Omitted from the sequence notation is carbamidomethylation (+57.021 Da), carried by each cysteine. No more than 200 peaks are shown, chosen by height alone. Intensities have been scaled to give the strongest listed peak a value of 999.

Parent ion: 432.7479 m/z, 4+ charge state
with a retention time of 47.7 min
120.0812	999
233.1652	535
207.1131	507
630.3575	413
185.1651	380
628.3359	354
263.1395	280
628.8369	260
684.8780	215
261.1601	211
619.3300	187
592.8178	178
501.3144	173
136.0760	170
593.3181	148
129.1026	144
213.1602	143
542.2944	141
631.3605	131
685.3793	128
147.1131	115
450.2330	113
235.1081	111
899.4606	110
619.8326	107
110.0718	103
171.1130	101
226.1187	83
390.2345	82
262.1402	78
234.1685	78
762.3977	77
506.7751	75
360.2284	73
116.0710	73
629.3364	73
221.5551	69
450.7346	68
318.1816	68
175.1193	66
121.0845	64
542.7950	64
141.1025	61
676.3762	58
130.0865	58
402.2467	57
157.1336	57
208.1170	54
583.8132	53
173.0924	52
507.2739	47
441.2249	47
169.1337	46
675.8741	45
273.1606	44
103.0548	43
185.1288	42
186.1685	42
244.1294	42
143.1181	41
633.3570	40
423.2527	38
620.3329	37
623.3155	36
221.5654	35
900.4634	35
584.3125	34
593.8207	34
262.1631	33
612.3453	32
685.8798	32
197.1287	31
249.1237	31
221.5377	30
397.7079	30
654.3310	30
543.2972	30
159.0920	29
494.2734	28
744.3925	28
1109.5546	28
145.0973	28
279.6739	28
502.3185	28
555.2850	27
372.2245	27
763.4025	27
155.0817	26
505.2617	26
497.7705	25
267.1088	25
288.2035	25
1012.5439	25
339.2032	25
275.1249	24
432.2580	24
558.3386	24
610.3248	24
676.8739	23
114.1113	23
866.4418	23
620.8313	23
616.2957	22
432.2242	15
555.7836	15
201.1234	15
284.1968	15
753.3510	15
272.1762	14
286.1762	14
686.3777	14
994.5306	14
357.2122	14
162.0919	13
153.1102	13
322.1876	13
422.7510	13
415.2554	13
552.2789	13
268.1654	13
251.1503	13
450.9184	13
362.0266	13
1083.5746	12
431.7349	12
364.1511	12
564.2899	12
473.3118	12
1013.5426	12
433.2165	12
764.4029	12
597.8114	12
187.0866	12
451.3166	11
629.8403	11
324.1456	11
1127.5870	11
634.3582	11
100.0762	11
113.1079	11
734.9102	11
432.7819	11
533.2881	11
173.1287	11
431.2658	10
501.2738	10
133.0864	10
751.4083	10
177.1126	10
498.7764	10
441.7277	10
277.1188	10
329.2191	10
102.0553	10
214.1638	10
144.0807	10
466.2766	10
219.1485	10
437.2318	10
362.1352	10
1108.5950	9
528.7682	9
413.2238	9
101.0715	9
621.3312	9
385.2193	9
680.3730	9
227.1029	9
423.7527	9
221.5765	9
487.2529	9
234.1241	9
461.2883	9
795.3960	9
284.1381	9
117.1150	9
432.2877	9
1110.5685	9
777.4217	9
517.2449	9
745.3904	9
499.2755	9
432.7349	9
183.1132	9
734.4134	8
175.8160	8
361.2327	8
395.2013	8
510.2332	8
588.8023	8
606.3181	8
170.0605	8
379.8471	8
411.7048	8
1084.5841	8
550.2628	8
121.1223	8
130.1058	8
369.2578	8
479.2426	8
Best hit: FIVLATALHEKDKDK 99%
PTMs: none | Precursor mass error: +0.4 ppm | Intensity explained: 63% | Species: Homo sapiens | Measured neutral mass: 1726.962 Da
Identified fragments:
102.0553 → imm E
110.0718 → imm H
120.0812 → imm F
121.0845 → imm F M+1
129.1026 → y1-H2O
130.0865 → y1-NH3
130.1058 → y1-H2O M+1
145.0973 → int AT-CO
147.1131 → y1
155.0817 → int AT-H2O
157.1336 → int LA-CO
173.0924 → int AT
185.1288 → int LA
185.1651 → int IV-CO
186.1685 → int IV-CO M+1
213.1602 → int IV
214.1638 → int IV M+1
233.1652 → a2
234.1685 → a2 M+1
244.1294 → y2-H2O
251.1503 → int LH
261.1601 → b2
262.1402 → y2
262.1631 → b2 M+1
267.1088 → int HE
268.1654 → int LAT-H2O
284.1968 → int VLA
286.1762 → int LAT
322.1876 → int ALH
357.2122 → int LATA
360.2284 → b3
361.2327 → b3 M+1
372.2245 → y3-H2O
390.2345 → y3
395.2013 → int HEK
441.2249 → y7-H2O^2
441.7277 → y7-H2O^2 M+1
450.2330 → y7^2
450.7346 → y7^2 M+1
473.3118 → b4
487.2529 → y4-H2O
497.7705 → y8-H2O^2
505.2617 → y4
506.7751 → y8^2
507.2739 → y8^2 M+1
510.2332 → int HEKD
533.2881 → y9-H2O^2
542.2944 → y9^2
542.7950 → y9^2 M+1
543.2972 → y9^2 M+2
583.8132 → y10-H2O^2
584.3125 → y10-H2O^2 M+1
592.8178 → y10^2
593.3181 → y10^2 M+1
593.8207 → y10^2 M+2
619.3300 → y11-H2O^2
619.8326 → y11-H2O^2 M+1
620.3329 → y11-H2O^2 M+2
620.8313 → y11-H2O^2 M+3
628.3359 → y11^2
628.8369 → y11^2 M+1
629.3364 → y11^2 M+2
629.8403 → y11^2 M+3
633.3570 → y5
634.3582 → y5 M+1
675.8741 → y12-H2O^2
676.3762 → y12-H2O^2 M+1
676.8739 → y12-H2O^2 M+2
684.8780 → y12^2
685.3793 → y12^2 M+1
685.8798 → y12^2 M+2
686.3777 → y12^2 M+3
734.4134 → y13^2
734.9102 → y13^2 M+1
744.3925 → y6-H2O
745.3904 → y6-H2O M+1
762.3977 → y6
763.4025 → y6 M+1
764.4029 → y6 M+2
899.4606 → y7
900.4634 → y7 M+1
994.5306 → y8-H2O
1012.5439 → y8
1013.5426 → y8 M+1
1083.5746 → y9
1084.5841 → y9 M+1

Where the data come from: Sampled organism(s): Homo sapiens. Conditions of this sample: material: kidney tissue; method: LC-MS/MS, Q Exactive HF. The proteins had been digested by trypsin. Fragmented by HCD.